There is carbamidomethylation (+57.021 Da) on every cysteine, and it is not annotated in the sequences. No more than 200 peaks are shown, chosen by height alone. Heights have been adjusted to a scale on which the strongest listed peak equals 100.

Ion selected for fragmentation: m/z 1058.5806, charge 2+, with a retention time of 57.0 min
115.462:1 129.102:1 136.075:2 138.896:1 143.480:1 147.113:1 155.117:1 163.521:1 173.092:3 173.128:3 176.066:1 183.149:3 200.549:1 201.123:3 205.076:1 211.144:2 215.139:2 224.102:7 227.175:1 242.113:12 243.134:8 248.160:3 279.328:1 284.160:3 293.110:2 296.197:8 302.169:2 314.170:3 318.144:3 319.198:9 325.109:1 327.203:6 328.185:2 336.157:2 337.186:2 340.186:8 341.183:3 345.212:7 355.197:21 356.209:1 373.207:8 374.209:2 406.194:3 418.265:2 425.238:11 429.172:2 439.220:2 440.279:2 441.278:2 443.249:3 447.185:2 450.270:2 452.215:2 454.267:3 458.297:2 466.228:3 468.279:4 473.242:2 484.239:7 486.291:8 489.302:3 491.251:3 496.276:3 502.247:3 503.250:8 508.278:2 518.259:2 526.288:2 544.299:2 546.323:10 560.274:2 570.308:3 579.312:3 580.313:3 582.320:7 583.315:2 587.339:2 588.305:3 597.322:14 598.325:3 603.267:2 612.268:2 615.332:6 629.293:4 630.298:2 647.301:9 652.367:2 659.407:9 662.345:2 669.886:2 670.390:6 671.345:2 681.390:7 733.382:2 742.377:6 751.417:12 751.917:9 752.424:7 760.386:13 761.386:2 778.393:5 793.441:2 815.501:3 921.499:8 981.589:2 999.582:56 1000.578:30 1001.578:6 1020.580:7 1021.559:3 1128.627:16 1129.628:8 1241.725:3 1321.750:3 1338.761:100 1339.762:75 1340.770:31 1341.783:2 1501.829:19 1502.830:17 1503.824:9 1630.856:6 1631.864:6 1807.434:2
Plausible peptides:
* ATSILEYPIEPSGVLGAVATK, 99%
Molecular formula: C96H158N22O31
Monoisotopic mass: 2115.1463 Da
Mass error: +0.1 ppm
Matched intensity: 77%
Cleavages seen: 15 of 20
Taxon: Homo sapiens
Neutral mass: 2115.147 Da
Assignments: 129.102: y1-H2O, 136.075: imm(Y), 147.113: y1, 173.092: b2, 173.128: SI-CO internal, 183.149: PI-CO internal, 201.123: SI internal, 211.144: PI internal, 215.139: LE-CO internal, 227.175: IL internal, 242.113: b3-H2O, 243.134: LE internal, 248.160: y2, 293.110: EY internal, 302.169: y3-NH3, 319.198: y3, 327.203: GVLG internal, 340.186: PIE internal, 341.183: PSGV internal, 345.212: a4, 355.197: b4-H2O, 373.207: b4, 374.209: YPI internal, 406.194: LEY internal, 418.265: y4, 443.249: y10-NH3^2+, 454.267: PSGVL internal, 458.297: a5, 468.279: b5-H2O, 486.291: b5, 489.302: y5, 503.250: LEYP internal, 546.323: y6, 587.339: a6, 597.322: b6-H2O, 598.325: b6-H2O isotope, 615.332: b6, 659.407: y7, 669.886: y14^2+, 751.417: y15^2+, 751.917: y15^2+ isotope, 752.424: y15^2+ 2nd isotope, 760.386: b7-H2O, 761.386: b7-H2O isotope, 778.393: b7, 815.501: y9, 999.582: y11, 1000.578: y11 isotope, 1001.578: y11 2nd isotope, 1128.627: y12, 1129.628: y12 isotope, 1321.750: y14-NH3, 1338.761: y14, 1339.762: y14 isotope, 1340.770: y14 2nd isotope, 1341.783: y14 3rd isotope, 1501.829: y15, 1502.830: y15 isotope, 1503.824: y15 2nd isotope, 1630.856: y16, 1631.864: y16 isotope

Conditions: The specimen is from Homo sapiens. Ion dissociation was performed by HCD.